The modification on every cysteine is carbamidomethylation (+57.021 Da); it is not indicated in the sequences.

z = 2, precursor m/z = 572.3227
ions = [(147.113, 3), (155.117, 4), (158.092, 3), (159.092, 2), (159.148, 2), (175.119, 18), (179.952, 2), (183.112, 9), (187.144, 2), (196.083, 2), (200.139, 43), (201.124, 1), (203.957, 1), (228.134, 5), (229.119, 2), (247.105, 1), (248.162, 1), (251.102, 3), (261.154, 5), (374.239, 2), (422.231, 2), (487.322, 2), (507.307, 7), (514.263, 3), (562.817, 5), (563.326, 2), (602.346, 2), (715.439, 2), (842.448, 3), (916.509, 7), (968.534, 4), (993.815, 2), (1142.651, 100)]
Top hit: NINSIDILNK
Conf.: very high
Close rivals: none found
Modified residues: none | Molecular formula: C49H86N14O17 | Calculated monoisotopic mass: 1142.6295 Da | Intensity explained: 28% | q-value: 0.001 | Protein: DUF4773 domain-containing protein (C09D4.2, O01734) | Taxon: Caenorhabditis elegans | Observed mass: 1142.631 Da | Order not shown by the fragments: N1-I2, N3-S4
Matched peaks:
mz,ion
147.113,y(1)
200.139,a(2)
228.134,b(2)
261.154,y(2)
374.239,y(3)
487.322,y(4)
602.346,y(5)
715.439,y(6)
916.509,y(8)

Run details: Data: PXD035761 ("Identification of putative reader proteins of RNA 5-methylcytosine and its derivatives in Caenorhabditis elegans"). Derived from Caenorhabditis elegans. RNA pulldown study to find proteins that read 5-methylcytosine (m5C) and its oxidised derivatives (hm5C, hm5Cm, f5C) in C. elegans. Biotinylated RNA baits carrying modified cytosines in single-strand, double-strand and loop contexts were incubated with whole-worm lysates from gravid adults, with beads-only and unmodified-C baits as controls, in biological triplicate. The proteins underwent trypsin digestion. Instrument | Q Exactive. These are deconvoluted peaks, so an ion of higher charge, the precursor included, can appear at its 1+ m/z.